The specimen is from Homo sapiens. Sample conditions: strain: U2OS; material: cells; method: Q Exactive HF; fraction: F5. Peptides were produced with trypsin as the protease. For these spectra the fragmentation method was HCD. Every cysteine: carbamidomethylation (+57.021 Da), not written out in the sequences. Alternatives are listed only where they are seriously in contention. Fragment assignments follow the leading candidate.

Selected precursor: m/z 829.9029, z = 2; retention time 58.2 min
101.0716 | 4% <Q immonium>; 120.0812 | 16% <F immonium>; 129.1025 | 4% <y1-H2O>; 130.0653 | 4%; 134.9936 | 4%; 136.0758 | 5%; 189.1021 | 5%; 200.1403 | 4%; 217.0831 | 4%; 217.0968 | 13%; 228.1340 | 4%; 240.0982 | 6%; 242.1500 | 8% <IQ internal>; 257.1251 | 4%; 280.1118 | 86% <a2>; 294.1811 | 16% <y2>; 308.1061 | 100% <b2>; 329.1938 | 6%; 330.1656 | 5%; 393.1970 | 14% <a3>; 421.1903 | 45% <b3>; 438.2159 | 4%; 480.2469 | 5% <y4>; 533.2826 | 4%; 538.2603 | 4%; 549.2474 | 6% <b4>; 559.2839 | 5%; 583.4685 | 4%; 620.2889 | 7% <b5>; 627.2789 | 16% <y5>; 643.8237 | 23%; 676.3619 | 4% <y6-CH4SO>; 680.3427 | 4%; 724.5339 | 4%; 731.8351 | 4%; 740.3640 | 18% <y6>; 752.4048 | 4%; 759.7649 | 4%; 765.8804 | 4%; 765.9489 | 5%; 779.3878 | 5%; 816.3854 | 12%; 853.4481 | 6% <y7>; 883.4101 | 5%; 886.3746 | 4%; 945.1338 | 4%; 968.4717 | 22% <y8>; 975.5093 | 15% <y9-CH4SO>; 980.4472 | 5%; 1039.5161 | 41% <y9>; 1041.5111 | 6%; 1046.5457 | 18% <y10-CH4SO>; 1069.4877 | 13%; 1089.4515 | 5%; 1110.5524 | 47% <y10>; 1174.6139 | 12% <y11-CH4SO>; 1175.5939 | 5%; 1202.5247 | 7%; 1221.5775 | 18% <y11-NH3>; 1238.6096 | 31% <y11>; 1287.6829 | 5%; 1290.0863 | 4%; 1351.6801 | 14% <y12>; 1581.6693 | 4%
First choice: CFIQAADLLM[+15.9949]ADFK (99%)
PTMs: oxidation on M10
Formula: C74H115N17O22S2
Calculated mass: 1657.7844 Da
Precursor error: +4.1 ppm
Explained intensity: 73%
Source protein: E3 ubiquitin-protein ligase RNF216 (RNF216, Q9NWF9)
Protein's organism: Homo sapiens
Neutral mass: 1657.791 Da
Order not shown by the fragments: C1-F2, A11-D12, F13-K14